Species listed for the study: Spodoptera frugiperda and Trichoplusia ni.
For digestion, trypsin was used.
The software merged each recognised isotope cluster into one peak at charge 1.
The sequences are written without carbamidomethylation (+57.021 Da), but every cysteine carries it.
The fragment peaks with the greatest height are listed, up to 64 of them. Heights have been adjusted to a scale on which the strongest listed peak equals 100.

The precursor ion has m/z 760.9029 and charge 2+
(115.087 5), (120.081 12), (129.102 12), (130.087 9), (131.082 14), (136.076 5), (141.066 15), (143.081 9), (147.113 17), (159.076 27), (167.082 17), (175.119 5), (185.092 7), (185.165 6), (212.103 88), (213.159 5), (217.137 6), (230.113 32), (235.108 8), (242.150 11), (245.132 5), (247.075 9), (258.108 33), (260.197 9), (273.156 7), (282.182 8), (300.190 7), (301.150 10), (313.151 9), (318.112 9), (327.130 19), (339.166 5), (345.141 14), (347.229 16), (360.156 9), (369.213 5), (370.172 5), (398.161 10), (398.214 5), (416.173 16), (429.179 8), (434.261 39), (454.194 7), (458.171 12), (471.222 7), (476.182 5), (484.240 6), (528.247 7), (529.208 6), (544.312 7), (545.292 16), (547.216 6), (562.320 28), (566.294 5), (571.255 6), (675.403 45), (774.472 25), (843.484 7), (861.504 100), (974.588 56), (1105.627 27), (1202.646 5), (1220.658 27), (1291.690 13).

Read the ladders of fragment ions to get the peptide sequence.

The precursor, m/z 760.9029 with charge state 2+, has neutral mass 1519.791 Da.

y series, read from the C-terminus, beginning at water plus a proton (19.018):
y1 147.113: +128.095 = K
y2 260.197: +113.084 = L/I
y3 347.229: +87.032 = S
y4 434.261: +87.032 = S
y5 562.320: +128.059 = Q
y6 675.403: +113.083 = L/I
y7 774.472: +99.069 = V
y8 861.504: +87.032 = S
y9 974.588: +113.084 = L/I
y10 1105.627: +131.039 = M
y11 1220.658: +115.031 = D
y12 1291.690: +71.032 = A
Final y -> MH+: 229.11 = a gap (could be Q + T, in either order)

The b series goes from the N-terminus, and its starting value is a proton (1.007):
b2 159.076: +158.069 = a gap (could be A + S, or G + T, in either order)
b3 230.113: +71.037 = A
b4 301.150: +71.037 = A
b5 416.173: +115.023 = D
b6 547.216: +131.043 = M

The steps fix [158.069]AADMLSVLQSSLK, where a mass stands for residues that they leave open. L = Leu or Ile.

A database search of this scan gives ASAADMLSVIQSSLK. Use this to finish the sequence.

AS accounts for the 158.069 gap (calc. 158.069).
Whole peptide: calculated 1519.792 Da, measured 1519.791.

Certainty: 99%
Annotation: 115.087 [internal AA-CO], 129.102 [y1-H2O], 130.087 [y1-NH3], 131.082 [a2], 141.066 [b2-H2O], 143.081 [internal AA], 147.113 [y1], 159.076 [b2], 185.165 [internal VI-CO], 212.103 [b3-H2O], 213.159 [internal VI], 217.137 [internal ML-CO], 230.113 [b3], 242.150 [internal IQ], 245.132 [internal ML], 247.075 [internal DM], 258.108 [internal AAD], 260.197 [y2], 273.156 [a4], 282.182 [internal LSV-H2O], 300.190 [internal LSV], 301.150 [b4], 318.112 [internal ADM], 345.141 [internal SAAD], 347.229 [y3], 360.156 [internal DML], 416.173 [b5], 434.261 [y4], 529.208 [b6-H2O], 544.312 [y5-H2O], 545.292 [y5-NH3], 547.216 [b6], 562.320 [y5], 675.403 [y6], 774.472 [y7], 861.504 [y8], 974.588 [y9], 1105.627 [y10], 1202.646 [y11-H2O], 1220.658 [y11], 1291.690 [y12]